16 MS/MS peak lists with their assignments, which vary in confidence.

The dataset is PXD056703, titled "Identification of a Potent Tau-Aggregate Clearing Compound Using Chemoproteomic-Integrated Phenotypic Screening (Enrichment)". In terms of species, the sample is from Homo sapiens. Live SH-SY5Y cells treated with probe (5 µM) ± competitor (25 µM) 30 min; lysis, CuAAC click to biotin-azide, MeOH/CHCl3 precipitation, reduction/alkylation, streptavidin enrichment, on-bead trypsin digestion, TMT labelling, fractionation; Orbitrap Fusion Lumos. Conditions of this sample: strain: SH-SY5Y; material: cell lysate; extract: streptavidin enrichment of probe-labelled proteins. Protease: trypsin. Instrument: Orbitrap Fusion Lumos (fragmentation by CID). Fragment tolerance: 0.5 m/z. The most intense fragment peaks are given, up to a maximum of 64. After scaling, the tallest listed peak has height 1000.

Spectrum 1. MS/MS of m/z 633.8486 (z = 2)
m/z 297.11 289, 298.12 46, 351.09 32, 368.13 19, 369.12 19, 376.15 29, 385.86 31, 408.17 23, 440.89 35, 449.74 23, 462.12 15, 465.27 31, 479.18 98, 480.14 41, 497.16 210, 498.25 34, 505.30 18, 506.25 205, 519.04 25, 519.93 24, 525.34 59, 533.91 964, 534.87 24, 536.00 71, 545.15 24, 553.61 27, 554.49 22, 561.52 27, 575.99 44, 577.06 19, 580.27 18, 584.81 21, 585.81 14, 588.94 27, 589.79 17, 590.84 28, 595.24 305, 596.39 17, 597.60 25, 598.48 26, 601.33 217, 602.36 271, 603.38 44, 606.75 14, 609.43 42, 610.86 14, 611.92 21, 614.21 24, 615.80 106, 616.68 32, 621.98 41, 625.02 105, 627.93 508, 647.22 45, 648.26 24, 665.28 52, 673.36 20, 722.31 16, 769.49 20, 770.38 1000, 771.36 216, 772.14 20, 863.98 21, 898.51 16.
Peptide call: EAPAQPAPEK[+229.1629]
Conf.: almost certain
Monoisotopic mass: 1265.6819 Da | Mass error: +0.6 ppm | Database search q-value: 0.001
Annotation: {"b3": 298.12, "b4-H2O": 351.09, "y1": 376.15, "y6^2+": 449.74, "b5-H2O": 479.18, "b5": 497.16, "b5 M+1": 498.25, "y2": 505.30, "y8^2+": 533.91, "y3": 602.36, "y3 M+1": 603.38, "precursor-H2O^2+": 625.02, "b7-H2O": 647.22, "b7": 665.28, "y4": 673.36, "y5": 770.38, "y5 M+1": 771.36}

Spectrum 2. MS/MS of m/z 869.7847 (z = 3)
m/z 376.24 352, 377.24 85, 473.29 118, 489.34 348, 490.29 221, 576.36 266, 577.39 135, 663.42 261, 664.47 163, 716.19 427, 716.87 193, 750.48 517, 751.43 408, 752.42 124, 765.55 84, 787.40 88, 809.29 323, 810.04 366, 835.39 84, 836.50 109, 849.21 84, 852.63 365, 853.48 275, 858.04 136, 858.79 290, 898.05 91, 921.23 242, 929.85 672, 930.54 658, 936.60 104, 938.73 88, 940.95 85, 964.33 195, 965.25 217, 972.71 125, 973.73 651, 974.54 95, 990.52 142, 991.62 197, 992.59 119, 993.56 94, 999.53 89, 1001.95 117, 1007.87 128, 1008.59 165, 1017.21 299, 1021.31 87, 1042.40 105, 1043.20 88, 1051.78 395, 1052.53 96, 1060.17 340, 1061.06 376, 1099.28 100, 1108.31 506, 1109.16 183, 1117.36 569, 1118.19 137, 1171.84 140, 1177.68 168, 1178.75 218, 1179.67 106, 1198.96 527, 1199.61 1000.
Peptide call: K[+229.1629]DPTGM[+15.9949]DPDDIWQLSSSLK[+229.1629]
Conf.: highly likely
Alternative assignments: [+229.1629]-KDPTGM[+15.9949]DPDDIWQLSSSLK[+229.1629], less likely
Localization is not certain.
Monoisotopic mass: 2606.3304 Da | Mass error: +0.7 ppm | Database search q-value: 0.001
Annotation, assuming the first: {"y1": 376.24, "y1 M+1": 377.24, "b2": 473.29, "y2": 489.34, "y3": 576.36, "y3 M+1": 577.39, "y4": 663.42, "b11^2+": 716.19, "y5": 750.48, "y12^2+ or b12^2+": 809.29, "b14^2+": 929.85, "y14^2+": 940.95, "b7": 990.52, "y7": 991.62, "y7 M+1": 992.59, "b17^2+": 1060.17, "y8": 1177.68}

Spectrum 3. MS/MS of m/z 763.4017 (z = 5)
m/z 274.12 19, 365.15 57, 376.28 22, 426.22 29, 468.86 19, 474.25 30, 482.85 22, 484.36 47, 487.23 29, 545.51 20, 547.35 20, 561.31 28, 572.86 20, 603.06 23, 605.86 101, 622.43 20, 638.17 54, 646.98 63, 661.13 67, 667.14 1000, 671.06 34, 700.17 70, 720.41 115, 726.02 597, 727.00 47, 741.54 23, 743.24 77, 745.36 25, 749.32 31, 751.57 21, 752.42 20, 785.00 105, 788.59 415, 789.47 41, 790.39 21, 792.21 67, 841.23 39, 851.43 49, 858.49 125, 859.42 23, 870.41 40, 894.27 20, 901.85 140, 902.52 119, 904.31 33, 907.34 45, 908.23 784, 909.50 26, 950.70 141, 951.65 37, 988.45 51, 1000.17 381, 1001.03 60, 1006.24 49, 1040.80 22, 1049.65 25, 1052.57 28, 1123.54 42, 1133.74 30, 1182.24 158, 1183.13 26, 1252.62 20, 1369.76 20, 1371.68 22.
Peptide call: SSHLPTEVIEK[+229.1629]PPAVPVSFEFSDAK[+229.1629]DENER
Conf.: almost certain
Monoisotopic mass: 3811.9674 Da | Mass error: +1.2 ppm | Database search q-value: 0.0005
Annotation: {"b8^2+": 426.22, "b9^2+": 482.85, "b15^3+": 605.86, "y15^3+": 667.14, "y10^2+": 720.41, "b11^2+": 726.02, "y11^2+": 785.00, "y19^3+": 788.59, "b8": 851.43, "b14^2+ or y12^2+": 858.49, "y13^2+ or y20-H2O^3+": 901.85, "b15^2+": 908.23, "y21^3+": 950.70, "y15^2+": 1000.17, "b17^2+": 1006.24, "y18^2+": 1133.74, "y19^2+": 1182.24}

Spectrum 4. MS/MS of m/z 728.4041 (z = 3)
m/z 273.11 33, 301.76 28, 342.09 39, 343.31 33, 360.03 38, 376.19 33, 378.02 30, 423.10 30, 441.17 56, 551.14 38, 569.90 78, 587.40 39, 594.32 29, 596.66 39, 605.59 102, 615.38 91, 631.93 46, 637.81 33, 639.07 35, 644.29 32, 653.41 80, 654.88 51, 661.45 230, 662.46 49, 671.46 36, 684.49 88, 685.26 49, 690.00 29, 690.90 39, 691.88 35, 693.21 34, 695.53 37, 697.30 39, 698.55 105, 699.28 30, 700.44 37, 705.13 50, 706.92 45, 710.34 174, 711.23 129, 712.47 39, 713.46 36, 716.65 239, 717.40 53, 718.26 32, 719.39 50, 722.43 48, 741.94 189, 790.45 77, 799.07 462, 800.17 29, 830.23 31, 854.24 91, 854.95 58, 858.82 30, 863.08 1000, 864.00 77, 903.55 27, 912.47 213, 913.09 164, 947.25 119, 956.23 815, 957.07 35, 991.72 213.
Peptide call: NSASVQNSSVAVLSVNHIK[+229.1629]
Conf.: almost certain
Monoisotopic mass: 2182.1909 Da | Mass error: -0.2 ppm | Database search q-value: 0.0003
Annotation: {"b3": 273.11, "b4": 360.03, "y1": 376.19, "b5-H2O": 441.17, "b6": 587.40, "y9^2+": 605.59, "y10^2+": 654.88, "y17^3+": 661.45, "y18-H2O^3+ or b7-NH3": 684.49, "y11^2+": 698.55, "y12^2+": 741.94, "y13^2+": 799.07, "y14-H2O^2+": 854.24, "y14^2+": 863.08, "y15^2+": 912.47, "y16-H2O^2+": 947.25, "y16^2+": 956.23, "y17^2+": 991.72}

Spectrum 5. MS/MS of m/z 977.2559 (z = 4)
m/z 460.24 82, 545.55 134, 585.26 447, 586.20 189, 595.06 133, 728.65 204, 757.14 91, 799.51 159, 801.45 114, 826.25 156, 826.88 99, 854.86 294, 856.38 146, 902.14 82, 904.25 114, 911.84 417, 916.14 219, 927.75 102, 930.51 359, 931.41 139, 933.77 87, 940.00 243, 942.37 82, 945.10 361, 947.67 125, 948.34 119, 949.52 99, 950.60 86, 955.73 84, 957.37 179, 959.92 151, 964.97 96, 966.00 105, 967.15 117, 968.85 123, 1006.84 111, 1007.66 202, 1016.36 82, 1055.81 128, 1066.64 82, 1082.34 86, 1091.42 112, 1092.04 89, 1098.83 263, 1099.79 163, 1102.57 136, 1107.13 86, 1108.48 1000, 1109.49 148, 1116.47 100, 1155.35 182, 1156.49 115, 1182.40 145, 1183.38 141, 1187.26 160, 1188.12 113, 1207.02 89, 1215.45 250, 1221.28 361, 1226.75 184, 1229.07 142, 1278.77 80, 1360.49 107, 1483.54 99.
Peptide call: [+229.1629]-VMEPDPNSENIAAISQSSVGSDLFVFK[+229.1629]PSEPR
Conf.: highly likely
Monoisotopic mass: 3904.9923 Da | Mass error: +0.6 ppm | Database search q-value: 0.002
Annotation: {"b2": 460.24, "y7^2+": 545.55, "y5": 585.26, "y5 M+1": 586.20, "y8^2+": 595.06, "b5": 801.45, "y12^2+": 826.25, "y14^2+": 904.25, "y6": 942.37, "y15^2+": 947.67, "y18^2+": 1098.83, "y19^2+": 1155.35}

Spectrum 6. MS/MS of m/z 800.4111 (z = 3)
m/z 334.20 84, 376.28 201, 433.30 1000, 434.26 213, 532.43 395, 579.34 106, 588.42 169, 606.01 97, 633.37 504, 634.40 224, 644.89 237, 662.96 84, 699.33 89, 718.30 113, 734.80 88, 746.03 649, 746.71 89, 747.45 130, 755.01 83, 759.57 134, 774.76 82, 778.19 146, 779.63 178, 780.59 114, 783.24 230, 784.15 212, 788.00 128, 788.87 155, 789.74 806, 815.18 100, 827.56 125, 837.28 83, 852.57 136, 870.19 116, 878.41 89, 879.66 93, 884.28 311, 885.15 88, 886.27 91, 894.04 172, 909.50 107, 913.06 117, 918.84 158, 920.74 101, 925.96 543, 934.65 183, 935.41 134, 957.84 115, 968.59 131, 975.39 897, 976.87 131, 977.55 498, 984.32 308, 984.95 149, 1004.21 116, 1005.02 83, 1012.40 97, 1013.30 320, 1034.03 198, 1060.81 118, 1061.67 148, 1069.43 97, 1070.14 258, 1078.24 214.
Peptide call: YGIIC[+57.0215]M[+15.9949]EDLIHEIYTVGK[+229.1629]
Conf.: almost certain
Monoisotopic mass: 2398.2115 Da | Mass error: -0.0 ppm | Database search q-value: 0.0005
Annotation: {"b3": 334.20, "y1": 376.28, "y2": 433.30, "y2 M+1": 434.26, "y3": 532.43, "y4": 633.37, "y4 M+1": 634.40, "y9^2+": 644.89, "b12^2+": 746.03, "b14^2+": 884.28, "y6": 909.50, "b15^2+": 934.65, "b16^2+": 984.32, "b17^2+": 1012.40}

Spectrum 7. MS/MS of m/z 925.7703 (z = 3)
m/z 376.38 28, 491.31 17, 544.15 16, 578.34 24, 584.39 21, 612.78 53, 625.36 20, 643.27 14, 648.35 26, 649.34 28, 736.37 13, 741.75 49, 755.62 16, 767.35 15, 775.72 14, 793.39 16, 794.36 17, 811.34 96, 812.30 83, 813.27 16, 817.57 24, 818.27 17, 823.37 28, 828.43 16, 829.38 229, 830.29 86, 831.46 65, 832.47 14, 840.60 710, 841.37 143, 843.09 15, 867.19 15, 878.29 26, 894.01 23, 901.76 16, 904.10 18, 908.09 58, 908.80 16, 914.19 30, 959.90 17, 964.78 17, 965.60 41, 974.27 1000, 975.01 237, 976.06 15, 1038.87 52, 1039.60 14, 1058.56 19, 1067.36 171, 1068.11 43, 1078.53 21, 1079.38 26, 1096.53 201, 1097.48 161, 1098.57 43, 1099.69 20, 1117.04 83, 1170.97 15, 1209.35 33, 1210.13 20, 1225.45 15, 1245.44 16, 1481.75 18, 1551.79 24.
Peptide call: GTEAGQVGEPGIPTGEAGPSC[+57.0215]SSASDK[+229.1629]
Conf.: almost certain
Monoisotopic mass: 2774.2868 Da | Mass error: +0.8 ppm | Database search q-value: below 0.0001
Annotation: {"y1": 376.38, "y3": 578.34, "y9^2+": 584.39, "y10^2+": 612.78, "b7-H2O": 625.36, "y4": 649.34, "b9-H2O": 811.34, "y6": 823.37, "b9": 829.38, "b9 M+1": 830.29, "y15^2+": 840.60, "y18^2+": 974.27, "y20^2+": 1067.36, "b12-H2O": 1078.53, "b12": 1096.53, "b12 M+1": 1097.48, "y21^2+": 1117.04, "y23^2+": 1209.35, "b17": 1551.79}

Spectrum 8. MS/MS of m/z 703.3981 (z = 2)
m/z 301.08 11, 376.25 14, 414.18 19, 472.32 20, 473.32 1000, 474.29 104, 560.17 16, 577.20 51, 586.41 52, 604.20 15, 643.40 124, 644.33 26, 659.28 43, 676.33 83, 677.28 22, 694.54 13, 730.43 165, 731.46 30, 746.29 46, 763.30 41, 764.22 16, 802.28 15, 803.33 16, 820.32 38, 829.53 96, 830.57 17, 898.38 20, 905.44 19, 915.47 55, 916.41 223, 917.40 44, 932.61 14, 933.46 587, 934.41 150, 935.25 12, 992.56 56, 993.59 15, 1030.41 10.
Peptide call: DANLYVSGLPK[+229.1629]
Conf.: almost certain
Monoisotopic mass: 1404.7816 Da | Mass error: +0.1 ppm | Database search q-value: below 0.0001
Annotation: {"y1": 376.25, "y2": 473.32, "y2 M+1": 474.29, "b5": 577.20, "y3": 586.41, "y4": 643.40, "y4 M+1": 644.33, "b6-NH3": 659.28, "b6": 676.33, "b6 M+1": 677.28, "y5": 730.43, "y5 M+1": 731.46, "b7-NH3": 746.29, "b7": 763.30, "b7 M+1": 764.22, "b8": 820.32, "y6": 829.53, "y6 M+1": 830.57, "b9-H2O": 915.47, "b9-NH3": 916.41, "b9-NH3 M+1": 917.40, "b9": 933.46, "b9 M+1": 934.41, "y7": 992.56, "y7 M+1": 993.59}

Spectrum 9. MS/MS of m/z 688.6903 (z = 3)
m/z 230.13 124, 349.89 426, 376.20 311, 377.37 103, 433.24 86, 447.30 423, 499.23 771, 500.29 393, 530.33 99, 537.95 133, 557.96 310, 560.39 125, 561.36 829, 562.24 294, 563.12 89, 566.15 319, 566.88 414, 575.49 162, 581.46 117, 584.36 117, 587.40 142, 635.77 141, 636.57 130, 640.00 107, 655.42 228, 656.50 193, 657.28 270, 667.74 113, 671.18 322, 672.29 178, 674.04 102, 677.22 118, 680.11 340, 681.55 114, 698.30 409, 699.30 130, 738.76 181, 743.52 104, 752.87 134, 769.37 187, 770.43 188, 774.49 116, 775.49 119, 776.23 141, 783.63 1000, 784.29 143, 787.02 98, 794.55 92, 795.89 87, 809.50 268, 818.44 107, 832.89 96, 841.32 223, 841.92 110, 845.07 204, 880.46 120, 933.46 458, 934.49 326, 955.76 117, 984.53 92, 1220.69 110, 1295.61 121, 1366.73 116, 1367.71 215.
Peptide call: [+229.1629]-GPN[+0.9840]GVYDFSQAHNAK[+229.1629]
Conf.: almost certain
Monoisotopic mass: 2063.0478 Da | Mass error: +0.6 ppm | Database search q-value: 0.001
Annotation: {"y4^2+": 349.89, "y1": 376.20, "y1 M+1": 377.37, "y2": 447.30, "b3": 499.23, "y3": 561.36, "y3 M+1": 562.24, "y8^2+": 566.15, "b9-H2O^2+": 575.49, "b9^2+": 584.36, "b5": 655.42, "y4": 698.30, "y4 M+1": 699.30, "b12-H2O^2+": 743.52, "y5": 769.37, "y12-H2O^2+": 774.49, "y12^2+": 783.63, "b13^2+": 809.50, "b6": 818.44, "y13^2+": 841.32, "b14^2+": 845.07, "y6-NH3 or y14-H2O^2+": 880.46, "b7": 933.46, "b7 M+1": 934.49, "y7": 984.53, "b10": 1295.61, "b11": 1366.73}

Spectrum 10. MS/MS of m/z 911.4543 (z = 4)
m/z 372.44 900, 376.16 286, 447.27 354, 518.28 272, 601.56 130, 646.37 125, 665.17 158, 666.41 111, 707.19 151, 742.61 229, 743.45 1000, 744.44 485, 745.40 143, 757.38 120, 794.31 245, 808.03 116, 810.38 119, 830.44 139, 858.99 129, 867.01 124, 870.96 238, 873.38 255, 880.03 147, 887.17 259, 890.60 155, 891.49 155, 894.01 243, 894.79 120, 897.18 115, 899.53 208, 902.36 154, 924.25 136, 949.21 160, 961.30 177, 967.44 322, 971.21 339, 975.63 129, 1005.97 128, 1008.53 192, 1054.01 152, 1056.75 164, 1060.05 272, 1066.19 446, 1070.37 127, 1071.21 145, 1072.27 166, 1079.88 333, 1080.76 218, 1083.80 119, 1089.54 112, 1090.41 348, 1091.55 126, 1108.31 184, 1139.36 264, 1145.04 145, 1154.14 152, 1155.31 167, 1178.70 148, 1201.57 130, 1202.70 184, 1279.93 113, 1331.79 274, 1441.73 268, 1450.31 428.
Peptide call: [+229.1629]-ALESSEELLETAN[+0.9840]QTLQAM[+15.9949]DSEDFPQAAK[+229.1629] as its M+1 isotope
Conf.: about even
Alternative assignments: [+229.1629]-ALESSEELLETANQTLQAM[+15.9949]DSEDFPQAAK[+229.1629] as its M+2 isotope, less likely; [+229.1629]-ALESSEELLETANQ[+0.9840]TLQAM[+15.9949]DSEDFPQAAK[+229.1629] as its M+1 isotope, less likely
Deamidation and a 13C precursor both add about 1 Da.
Annotation, assuming the first: {"y5^2+": 372.44, "y1": 376.16, "y2": 447.27, "y3": 518.28, "y4": 646.37, "y5": 743.45, "y5 M+1": 744.44, "b14^2+ or y6-NH3": 873.38, "y6": 890.60, "b15^2+": 924.25, "y15^2+": 949.21, "b7": 975.63, "y17^2+ or b8-H2O": 1070.37, "b18^2+": 1079.88, "b9": 1201.57, "b24^2+": 1450.31}

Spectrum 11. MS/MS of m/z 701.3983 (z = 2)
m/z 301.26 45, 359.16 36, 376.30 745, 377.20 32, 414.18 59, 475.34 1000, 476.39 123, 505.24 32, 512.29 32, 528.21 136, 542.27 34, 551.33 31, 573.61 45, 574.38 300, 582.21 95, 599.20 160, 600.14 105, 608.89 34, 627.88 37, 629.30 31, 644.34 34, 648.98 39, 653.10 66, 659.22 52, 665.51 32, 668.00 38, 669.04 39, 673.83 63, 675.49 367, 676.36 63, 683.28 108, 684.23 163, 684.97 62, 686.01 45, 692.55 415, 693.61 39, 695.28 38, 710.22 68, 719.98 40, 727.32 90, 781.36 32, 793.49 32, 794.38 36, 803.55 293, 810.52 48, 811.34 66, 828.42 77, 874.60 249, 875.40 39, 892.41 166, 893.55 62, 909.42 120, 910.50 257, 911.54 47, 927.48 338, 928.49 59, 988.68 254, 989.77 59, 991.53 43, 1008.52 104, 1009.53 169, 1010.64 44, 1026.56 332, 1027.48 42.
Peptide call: NADLNAQTVVK[+229.1629]
Conf.: almost certain
Monoisotopic mass: 1400.7826 Da | Mass error: -0.4 ppm | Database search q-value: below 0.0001
Annotation: {"b3": 301.26, "y1": 376.30, "y1 M+1": 377.20, "b4": 414.18, "y2": 475.34, "y2 M+1": 476.39, "b5": 528.21, "y8^2+": 551.33, "y3": 574.38, "b6-NH3": 582.21, "b6": 599.20, "y9^2+": 608.89, "y4": 675.49, "y4 M+1": 676.36, "precursor-H2O^2+": 692.55, "b7": 727.32, "y5": 803.55, "b8-NH3": 811.34, "b8": 828.42, "y6": 874.60, "b9-H2O": 909.42, "b9-NH3": 910.50, "b9-NH3 M+1": 911.54, "b9": 927.48, "b9 M+1": 928.49, "y7": 988.68, "y7 M+1": 989.77, "b10-H2O": 1008.52, "b10-NH3": 1009.53, "b10-NH3 M+1": 1010.64, "b10": 1026.56, "b10 M+1": 1027.48}

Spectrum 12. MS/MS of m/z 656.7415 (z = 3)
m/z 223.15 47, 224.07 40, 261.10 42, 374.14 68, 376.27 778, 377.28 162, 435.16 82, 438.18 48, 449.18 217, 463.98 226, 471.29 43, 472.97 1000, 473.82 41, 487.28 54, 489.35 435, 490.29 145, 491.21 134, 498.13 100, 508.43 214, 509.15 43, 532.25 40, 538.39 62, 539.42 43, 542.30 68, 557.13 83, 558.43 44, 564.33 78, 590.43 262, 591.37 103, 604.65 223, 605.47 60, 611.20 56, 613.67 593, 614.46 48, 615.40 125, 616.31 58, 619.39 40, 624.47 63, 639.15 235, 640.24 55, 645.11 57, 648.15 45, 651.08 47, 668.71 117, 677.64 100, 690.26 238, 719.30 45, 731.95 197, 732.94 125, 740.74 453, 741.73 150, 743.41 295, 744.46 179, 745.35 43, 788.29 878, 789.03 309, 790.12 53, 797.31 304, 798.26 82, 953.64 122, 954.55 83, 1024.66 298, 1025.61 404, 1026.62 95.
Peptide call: LFLLQQPLAPSGLTLK[+229.1629]
Conf.: almost certain
Monoisotopic mass: 1967.2022 Da | Mass error: +0.2 ppm | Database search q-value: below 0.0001
Annotation: {"b2": 261.10, "b3": 374.14, "y1": 376.27, "y1 M+1": 377.28, "y2-H2O": 471.29, "y7^2+": 472.97, "b4": 487.28, "y2": 489.35, "y2 M+1": 490.29, "y8^2+": 508.43, "y3": 590.43, "y3 M+1": 591.37, "y10^2+": 613.67, "b5": 615.40, "b5 M+1": 616.31, "b12-H2O^2+": 624.47, "y11^2+": 677.64, "b13^2+": 690.26, "b14^2+": 740.74, "b6": 743.41, "b6 M+1": 744.46, "b15-H2O^2+": 788.29, "y13-H2O^2+": 789.03, "b15^2+": 797.31, "b8": 953.64, "b8 M+1": 954.55, "b9": 1024.66}

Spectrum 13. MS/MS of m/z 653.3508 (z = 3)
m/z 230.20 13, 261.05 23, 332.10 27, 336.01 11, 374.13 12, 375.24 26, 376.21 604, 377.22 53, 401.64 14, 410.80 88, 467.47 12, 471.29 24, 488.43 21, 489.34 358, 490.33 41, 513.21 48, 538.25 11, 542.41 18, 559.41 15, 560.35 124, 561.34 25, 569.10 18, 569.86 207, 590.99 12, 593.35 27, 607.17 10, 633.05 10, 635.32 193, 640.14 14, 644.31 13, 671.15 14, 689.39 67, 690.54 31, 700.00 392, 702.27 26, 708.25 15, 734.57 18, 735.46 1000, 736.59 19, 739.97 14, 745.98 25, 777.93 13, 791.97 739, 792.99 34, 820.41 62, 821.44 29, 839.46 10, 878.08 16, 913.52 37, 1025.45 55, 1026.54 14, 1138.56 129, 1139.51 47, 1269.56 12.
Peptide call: [+229.1629]-SYLN[+0.9840]MDAIMEAIK[+229.1629]
Conf.: almost certain
Monoisotopic mass: 1957.0306 Da | Mass error: -0.0 ppm | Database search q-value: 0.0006
Annotation: {"y1": 376.21, "y1 M+1": 377.22, "y5^2+": 410.80, "y2-H2O": 471.29, "y2": 489.34, "y2 M+1": 490.33, "b7^2+": 513.21, "y3": 560.35, "y3 M+1": 561.34, "b8^2+": 569.86, "b3": 593.35, "b9^2+": 635.32, "y4": 689.39, "y4 M+1": 690.54, "b10^2+": 700.00, "b11^2+": 735.46, "b12^2+": 791.97, "y5": 820.41, "b7": 1025.45, "b7 M+1": 1026.54, "b8": 1138.56, "b8 M+1": 1139.51, "b9": 1269.56}

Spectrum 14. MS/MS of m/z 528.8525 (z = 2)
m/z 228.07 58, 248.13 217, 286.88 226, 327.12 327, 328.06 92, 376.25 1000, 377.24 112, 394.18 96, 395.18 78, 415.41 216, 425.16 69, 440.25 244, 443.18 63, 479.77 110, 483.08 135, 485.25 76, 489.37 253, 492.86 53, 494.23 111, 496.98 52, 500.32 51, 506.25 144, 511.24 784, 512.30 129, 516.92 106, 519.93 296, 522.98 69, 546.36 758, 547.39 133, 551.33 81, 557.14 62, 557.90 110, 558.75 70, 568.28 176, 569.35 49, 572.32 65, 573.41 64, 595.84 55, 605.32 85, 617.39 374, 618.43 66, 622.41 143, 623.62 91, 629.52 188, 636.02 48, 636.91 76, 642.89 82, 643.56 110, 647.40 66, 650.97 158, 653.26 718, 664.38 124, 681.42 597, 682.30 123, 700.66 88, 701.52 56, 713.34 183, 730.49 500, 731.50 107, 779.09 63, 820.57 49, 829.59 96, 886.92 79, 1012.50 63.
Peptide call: NLVLAGIK[+229.1629]
Conf.: almost certain
Monoisotopic mass: 1055.6906 Da | Mass error: -0.1 ppm | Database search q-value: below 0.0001
Annotation: {"b2": 228.07, "b3": 327.12, "y1": 376.25, "y1 M+1": 377.24, "y6^2+": 415.41, "b4": 440.25, "y2": 489.37, "b5-NH3": 494.23, "b5": 511.24, "b5 M+1": 512.30, "precursor-H2O^2+": 519.93, "y3": 546.36, "y3 M+1": 547.39, "b6-NH3": 551.33, "b6": 568.28, "b6 M+1": 569.35, "y4": 617.39, "y4 M+1": 618.43, "b7-NH3": 664.38, "b7": 681.42, "b7 M+1": 682.30, "y5": 730.49, "y5 M+1": 731.50, "y6": 829.59}

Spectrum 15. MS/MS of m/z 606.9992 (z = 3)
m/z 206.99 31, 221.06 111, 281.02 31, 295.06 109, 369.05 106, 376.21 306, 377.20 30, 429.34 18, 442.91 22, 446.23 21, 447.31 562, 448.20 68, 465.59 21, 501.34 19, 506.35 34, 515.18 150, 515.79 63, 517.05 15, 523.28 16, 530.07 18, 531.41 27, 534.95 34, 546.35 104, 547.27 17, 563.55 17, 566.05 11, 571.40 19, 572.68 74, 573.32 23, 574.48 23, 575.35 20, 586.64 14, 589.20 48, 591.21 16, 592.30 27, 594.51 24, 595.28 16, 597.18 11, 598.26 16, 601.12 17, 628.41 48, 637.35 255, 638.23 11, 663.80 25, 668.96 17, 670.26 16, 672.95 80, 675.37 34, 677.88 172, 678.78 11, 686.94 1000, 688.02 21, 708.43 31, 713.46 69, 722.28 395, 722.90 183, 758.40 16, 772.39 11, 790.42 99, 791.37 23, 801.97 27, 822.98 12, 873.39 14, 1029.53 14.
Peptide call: K[+229.1629]GDEVDGVDEVAK[+229.1629]
Conf.: highly likely
Alternative assignments: [+229.1629]-KGDEVDGVDEVAK[+229.1629], less likely
Localization is not certain.
Monoisotopic mass: 1817.9777 Da | Mass error: -1.0 ppm | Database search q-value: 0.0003
Annotation, assuming the first: {"y1": 376.21, "y1 M+1": 377.20, "y2": 447.31, "y2 M+1": 448.20, "b8-H2O^2+": 506.35, "b8^2+": 515.18, "y8^2+": 531.41, "y3": 546.35, "y3 M+1": 547.27, "b10-H2O^2+": 628.41, "b10^2+": 637.35, "y4": 675.37, "b11-H2O^2+": 677.88, "b11^2+": 686.94, "b12-H2O^2+": 713.46, "b12^2+": 722.28, "y5": 790.42, "y5 M+1": 791.37, "b6": 873.39, "b8": 1029.53}

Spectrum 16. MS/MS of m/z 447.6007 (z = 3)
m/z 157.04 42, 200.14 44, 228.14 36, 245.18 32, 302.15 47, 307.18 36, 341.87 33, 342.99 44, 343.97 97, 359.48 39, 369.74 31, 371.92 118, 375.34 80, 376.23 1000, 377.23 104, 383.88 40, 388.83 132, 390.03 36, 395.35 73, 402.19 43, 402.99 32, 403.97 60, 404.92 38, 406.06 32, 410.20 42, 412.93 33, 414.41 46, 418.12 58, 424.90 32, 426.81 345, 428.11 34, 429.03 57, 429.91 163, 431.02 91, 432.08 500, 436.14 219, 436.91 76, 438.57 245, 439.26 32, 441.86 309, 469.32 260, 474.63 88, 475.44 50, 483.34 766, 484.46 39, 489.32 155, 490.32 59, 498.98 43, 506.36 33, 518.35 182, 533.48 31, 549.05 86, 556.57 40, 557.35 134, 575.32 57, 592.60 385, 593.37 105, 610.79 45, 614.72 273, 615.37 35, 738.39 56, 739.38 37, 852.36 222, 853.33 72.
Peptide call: NIHPIYNIK[+229.1629]
Conf.: highly likely
Monoisotopic mass: 1339.7815 Da | Mass error: -0.9 ppm | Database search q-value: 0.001
Annotation: {"a2": 200.14, "b2": 228.14, "b6^2+": 369.74, "y7^3+": 371.92, "y1": 376.23, "y1 M+1": 377.23, "y4^2+": 383.88, "b7^2+": 426.81, "precursor-H2O^3+": 441.86, "b8-H2O^2+ or b8-NH3^2+": 474.63, "b8^2+": 483.34, "y2": 489.32, "y2 M+1": 490.32, "y7^2+ or b5-H2O": 557.35, "b5": 575.32, "b6": 738.39, "b7": 852.36, "b7 M+1": 853.33}